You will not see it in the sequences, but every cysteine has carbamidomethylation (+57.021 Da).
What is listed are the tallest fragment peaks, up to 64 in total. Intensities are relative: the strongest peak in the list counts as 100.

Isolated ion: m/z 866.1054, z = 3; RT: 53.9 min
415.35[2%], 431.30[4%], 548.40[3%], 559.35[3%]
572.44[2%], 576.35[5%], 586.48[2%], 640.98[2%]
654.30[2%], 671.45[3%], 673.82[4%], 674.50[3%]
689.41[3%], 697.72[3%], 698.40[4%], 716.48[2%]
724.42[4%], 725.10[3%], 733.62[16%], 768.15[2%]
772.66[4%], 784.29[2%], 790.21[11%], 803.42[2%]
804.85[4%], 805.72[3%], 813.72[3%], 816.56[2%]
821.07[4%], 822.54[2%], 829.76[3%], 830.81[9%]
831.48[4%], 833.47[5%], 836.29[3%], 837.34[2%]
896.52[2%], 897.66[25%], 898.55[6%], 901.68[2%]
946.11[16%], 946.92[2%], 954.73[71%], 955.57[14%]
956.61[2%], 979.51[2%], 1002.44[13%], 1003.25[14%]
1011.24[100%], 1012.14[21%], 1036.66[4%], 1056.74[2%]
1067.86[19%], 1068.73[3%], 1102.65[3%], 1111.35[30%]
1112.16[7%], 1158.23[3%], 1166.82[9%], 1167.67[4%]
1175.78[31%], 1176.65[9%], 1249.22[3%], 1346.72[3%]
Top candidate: VFESLINSQLANYDTQVQDKQR
Assignment confidence: 0.99
Molecular formula: C112H178N32O39
Matched intensity: 62%
Backbone bonds with an ion: 12 of 21
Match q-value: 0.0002
Explained peaks:
415.35[2%] (?), 431.30[4%] (y3), 548.40[3%] (?), 559.35[3%] (?)
572.44[2%] (?), 576.35[5%] (b5), 586.48[2%] (?), 640.98[2%] (?)
654.30[2%] (?), 671.45[3%] (b6-H2O), 673.82[4%] (?), 674.50[3%] (?)
689.41[3%] (b6), 697.72[3%] (?), 698.40[4%] (?), 716.48[2%] (?)
724.42[4%] (?), 725.10[3%] (?), 733.62[16%] (y12²⁺), 768.15[2%] (?)
772.66[4%] (?), 784.29[2%] (?), 790.21[11%] (y13²⁺), 803.42[2%] (b7)
804.85[4%] (?), 805.72[3%] (?), 813.72[3%] (?), 816.56[2%] (?)
821.07[4%] (?), 822.54[2%] (?), 829.76[3%] (?), 830.81[9%] (?)
831.48[4%] (?), 833.47[5%] (?), 836.29[3%] (?), 837.34[2%] (?)
896.52[2%] (?), 897.66[25%] (y15²⁺), 898.55[6%] (?), 901.68[2%] (y7)
946.11[16%] (?), 946.92[2%] (?), 954.73[71%] (y16²⁺), 955.57[14%] (?)
956.61[2%] (?), 979.51[2%] (?), 1002.44[13%] (y8), 1003.25[14%] (?)
1011.24[100%] (y17²⁺), 1012.14[21%] (?), 1036.66[4%] (?), 1056.74[2%] (?)
1067.86[19%] (y18²⁺), 1068.73[3%] (?), 1102.65[3%] (?), 1111.35[30%] (y19²⁺)
1112.16[7%] (?), 1158.23[3%] (?), 1166.82[9%] (y20-H2O²⁺), 1167.67[4%] (?)
1175.78[31%] (y20²⁺), 1176.65[9%] (?), 1249.22[3%] (y21²⁺), 1346.72[3%] (?)

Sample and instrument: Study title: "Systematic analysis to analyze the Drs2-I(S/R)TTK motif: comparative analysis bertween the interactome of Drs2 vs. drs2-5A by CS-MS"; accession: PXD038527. The biological source of the sample is Saccharomyces cerevisiae. Conditions of this sample: material: cells; treatment: DSSO crosslinking 2.5 mM; extract: GFP-Trap pull-down. Enzyme: trypsin. Spectra were acquired by CID fragmentation; the instrument was LTQ Orbitrap Velos. MS2 resolution: low (0.5 m/z tolerance).